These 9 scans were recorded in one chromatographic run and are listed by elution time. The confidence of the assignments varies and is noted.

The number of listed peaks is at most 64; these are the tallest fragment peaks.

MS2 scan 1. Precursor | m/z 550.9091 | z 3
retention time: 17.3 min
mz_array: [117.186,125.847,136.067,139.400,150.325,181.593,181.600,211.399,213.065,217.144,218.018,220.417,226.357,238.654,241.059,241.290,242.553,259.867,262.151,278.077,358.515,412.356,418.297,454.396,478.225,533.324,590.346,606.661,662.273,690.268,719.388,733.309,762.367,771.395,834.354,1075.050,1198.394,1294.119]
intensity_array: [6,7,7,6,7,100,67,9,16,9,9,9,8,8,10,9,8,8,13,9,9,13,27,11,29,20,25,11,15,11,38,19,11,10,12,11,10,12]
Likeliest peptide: [+304.2071]-LDGETAS[+79.9663]DSESR (0.98)
Matched intensity: 32%
Fragment matches:
- y2, 262.151
- y4, 478.225
- b1, 418.297
- b2, 533.324
- b3, 590.346
- b4, 719.388
- y6-H3PO4, 662.273
- y7-H3PO4, 733.309
- y8-H3PO4, 834.354

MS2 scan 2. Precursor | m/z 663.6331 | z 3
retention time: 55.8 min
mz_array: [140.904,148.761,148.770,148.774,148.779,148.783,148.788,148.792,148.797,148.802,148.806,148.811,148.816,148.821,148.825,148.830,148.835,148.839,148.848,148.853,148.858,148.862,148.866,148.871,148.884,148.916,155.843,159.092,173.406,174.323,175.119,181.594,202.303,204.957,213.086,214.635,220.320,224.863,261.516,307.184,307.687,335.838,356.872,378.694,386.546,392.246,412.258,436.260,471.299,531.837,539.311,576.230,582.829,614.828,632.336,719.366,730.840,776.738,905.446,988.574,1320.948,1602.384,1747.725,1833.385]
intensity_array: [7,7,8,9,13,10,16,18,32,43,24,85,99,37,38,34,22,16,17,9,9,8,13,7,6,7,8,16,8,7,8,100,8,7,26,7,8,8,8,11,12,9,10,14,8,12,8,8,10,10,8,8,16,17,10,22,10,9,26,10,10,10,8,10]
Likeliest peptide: [+304.2071]-STS[+79.9663]PDPDWSSQLER (0.80); else [+304.2071]-ST[+79.9663]SPDPDWSSQLER (0.10)
Fragment matches under the best match:
- y1, 175.119
- y5, 632.336
- y6, 719.366
- y7, 905.446
- b1, 392.246
- W immonium, 159.092

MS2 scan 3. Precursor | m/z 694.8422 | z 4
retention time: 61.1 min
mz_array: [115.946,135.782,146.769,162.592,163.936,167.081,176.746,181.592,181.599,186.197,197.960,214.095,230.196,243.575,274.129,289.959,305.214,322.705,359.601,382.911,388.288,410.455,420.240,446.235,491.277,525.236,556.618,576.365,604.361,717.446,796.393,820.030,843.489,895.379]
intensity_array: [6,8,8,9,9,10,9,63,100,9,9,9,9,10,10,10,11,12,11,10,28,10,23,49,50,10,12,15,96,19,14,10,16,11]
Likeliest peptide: [+304.2071]-DALLGSNPNK[+304.2071]PS[+79.9663]PPSS[+79.9663]PSSR (0.55); else [+304.2071]-DALLGS[+79.9663]NPNK[+304.2071]PSPPSS[+79.9663]PSSR (0.20); else [+304.2071]-DALLGSNPNK[+304.2071]PS[+79.9663]PPS[+79.9663]SPSSR (0.10)
Fragment matches under the best match:
- y4, 446.235
- b1, 420.240
- b2, 491.277
- b3, 604.361
- b4, 717.446
- y8-H3PO4, 796.393
- b6-H2O, 843.489
- a3, 576.365
- tag ion, 305.214

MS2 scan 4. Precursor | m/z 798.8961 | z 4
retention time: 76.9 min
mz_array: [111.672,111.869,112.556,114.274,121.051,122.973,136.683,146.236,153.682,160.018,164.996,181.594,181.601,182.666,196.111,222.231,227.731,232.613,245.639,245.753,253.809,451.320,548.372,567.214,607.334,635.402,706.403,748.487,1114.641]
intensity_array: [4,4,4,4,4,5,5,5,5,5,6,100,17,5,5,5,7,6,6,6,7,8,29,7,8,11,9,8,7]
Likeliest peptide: [+304.2071]-GSSAVTNELC[+57.0215]S[+79.9663]PPGSSNVAGTSLSPK[+304.2071] (0.25); else [+304.2071]-GSSAVT[+79.9663]NELC[+57.0215]SPPGSSNVAGTSLSPK[+304.2071] (0.10); else [+304.2071]-GSSAVTNELC[+57.0215]SPPGSSNVAGTS[+79.9663]LSPK[+304.2071] (0.05); else [+304.2071]-GSSAVTNELC[+57.0215]SPPGSS[+79.9663]NVAGTSLSPK[+304.2071] (0.05)
Fragment matches under the best match:
- y1, 451.320
- y2, 548.372
- y3, 635.402
- y4, 748.487
- b4, 607.334
- b5, 706.403

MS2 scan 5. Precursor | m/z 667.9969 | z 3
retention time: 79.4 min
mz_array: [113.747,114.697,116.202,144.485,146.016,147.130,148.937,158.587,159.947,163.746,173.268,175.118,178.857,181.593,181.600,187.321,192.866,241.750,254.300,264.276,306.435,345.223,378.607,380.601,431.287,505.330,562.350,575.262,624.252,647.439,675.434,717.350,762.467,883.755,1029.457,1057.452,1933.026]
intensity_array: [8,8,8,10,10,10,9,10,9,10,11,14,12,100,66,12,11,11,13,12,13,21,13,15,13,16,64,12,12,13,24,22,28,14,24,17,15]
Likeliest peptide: [+304.2071]-SLGLSLS[+79.9663]GGEQEDAVR (0.98)
Matched intensity: 33%
Fragment matches:
- y1, 175.118
- y3, 345.223
- y6, 717.350
- b2, 505.330
- b3, 562.350
- b4, 675.434
- b5, 762.467
- y10-H3PO4, 1029.457
- a4, 647.439

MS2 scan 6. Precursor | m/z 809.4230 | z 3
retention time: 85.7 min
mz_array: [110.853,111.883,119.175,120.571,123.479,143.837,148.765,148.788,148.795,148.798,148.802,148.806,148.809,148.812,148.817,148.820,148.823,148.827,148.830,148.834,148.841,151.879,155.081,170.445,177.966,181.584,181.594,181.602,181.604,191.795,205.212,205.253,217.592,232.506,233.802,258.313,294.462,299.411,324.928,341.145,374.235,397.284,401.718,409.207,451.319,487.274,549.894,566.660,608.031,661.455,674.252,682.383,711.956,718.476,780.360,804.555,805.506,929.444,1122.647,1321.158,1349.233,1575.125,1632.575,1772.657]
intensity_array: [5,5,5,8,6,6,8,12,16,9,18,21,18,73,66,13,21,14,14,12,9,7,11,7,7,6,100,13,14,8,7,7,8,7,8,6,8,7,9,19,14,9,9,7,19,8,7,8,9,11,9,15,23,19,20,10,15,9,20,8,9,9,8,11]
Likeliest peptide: [+304.2071]-S[+79.9663]PPNPENIAPGYSGPLK[+304.2071] (0.90)
Matched intensity: 13%
Fragment matches:
- y1, 451.319
- y3, 661.455
- y4, 718.476
- y5, 805.506
- y8, 1122.647
- b4, 780.360
- b4-H3PO4, 682.383

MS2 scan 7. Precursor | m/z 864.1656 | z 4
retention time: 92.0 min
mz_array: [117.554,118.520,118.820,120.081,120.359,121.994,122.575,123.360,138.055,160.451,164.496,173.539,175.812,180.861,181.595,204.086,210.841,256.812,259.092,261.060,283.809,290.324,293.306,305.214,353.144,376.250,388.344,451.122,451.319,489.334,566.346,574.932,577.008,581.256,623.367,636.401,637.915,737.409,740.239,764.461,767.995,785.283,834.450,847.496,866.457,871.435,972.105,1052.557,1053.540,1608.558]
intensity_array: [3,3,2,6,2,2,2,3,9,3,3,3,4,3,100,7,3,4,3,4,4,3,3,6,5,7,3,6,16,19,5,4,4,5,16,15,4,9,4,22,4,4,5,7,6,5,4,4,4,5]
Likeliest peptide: [+304.2071]-ALFQT[+79.9663]PSADVEEANVSETGASVENGDK[+304.2071] (0.65); else [+304.2071]-ALFQTPSADVEEANVS[+79.9663]ETGASVENGDK[+304.2071] (0.10); else [+304.2071]-ALFQTPS[+79.9663]ADVEEANVSETGASVENGDK[+304.2071] (0.10); else [+304.2071]-ALFQTPSADVEEANVSET[+79.9663]GASVENGDK[+304.2071] (0.05)
Fragment matches under the best match:
- y1, 451.319
- y2, 566.346
- y3, 623.367
- y4, 737.409
- y5, 866.457
- y7, 1052.557
- b1, 376.250
- b2, 489.334
- b3, 636.401
- b4, 764.461
- b5-H3PO4, 847.496
- F immonium, 120.081
- tag ion, 305.214

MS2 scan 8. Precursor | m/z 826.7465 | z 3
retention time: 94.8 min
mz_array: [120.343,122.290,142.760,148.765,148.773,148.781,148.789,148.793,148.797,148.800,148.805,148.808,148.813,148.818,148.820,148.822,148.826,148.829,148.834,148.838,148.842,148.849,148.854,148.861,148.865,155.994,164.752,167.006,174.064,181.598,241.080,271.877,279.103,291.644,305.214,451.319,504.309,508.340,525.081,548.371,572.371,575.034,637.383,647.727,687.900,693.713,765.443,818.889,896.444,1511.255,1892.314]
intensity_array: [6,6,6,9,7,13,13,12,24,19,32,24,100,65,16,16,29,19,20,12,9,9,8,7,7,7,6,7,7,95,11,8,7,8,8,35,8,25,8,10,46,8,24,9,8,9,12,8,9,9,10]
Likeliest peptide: [+304.2071]-VS[+79.9663]VPEEELDAM[+15.9949]LQEGK[+304.2071] (0.90)
Matched intensity: 18%
Fragment matches:
- y1, 451.319
- y2, 508.340
- y3, 637.383
- y4, 765.443
- b5, 896.444
- b3-H3PO4, 572.371
- tag ion, 305.214

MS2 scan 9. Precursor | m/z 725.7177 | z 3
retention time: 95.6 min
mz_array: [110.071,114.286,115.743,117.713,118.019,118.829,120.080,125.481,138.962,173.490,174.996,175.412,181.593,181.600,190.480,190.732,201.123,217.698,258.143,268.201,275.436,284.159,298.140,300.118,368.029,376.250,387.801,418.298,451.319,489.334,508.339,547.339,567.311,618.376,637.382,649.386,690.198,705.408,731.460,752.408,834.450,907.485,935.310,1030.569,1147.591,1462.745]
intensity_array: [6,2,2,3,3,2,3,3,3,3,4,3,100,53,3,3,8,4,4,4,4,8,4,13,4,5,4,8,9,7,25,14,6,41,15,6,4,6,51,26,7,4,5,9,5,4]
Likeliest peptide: [+304.2071]-IEALPSDIS[+79.9663]IDEGK[+304.2071] (0.95)
Matched intensity: 41%
Fragment matches:
- y1, 451.319
- y2, 508.339
- y3, 637.382
- y4, 752.408
- b1, 418.298
- b2, 547.339
- b3, 618.376
- b4, 731.460
- b7, 1030.569
- int PSD, 300.118

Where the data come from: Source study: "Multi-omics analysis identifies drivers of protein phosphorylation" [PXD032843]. The sample comes from Mus musculus. Experimental condition: strain: Collaborative Cross strains (mixed in multiplex); material: heart; treatment: fasted 6 hours; extract: Fe-NTA phosphopeptide enrichment; multiplexed samples: male and female mice of 58 Collaborative Cross strains plus pooled reference. Enzymatic digestion was performed using trypsin. Peptides were fragmented with HCD.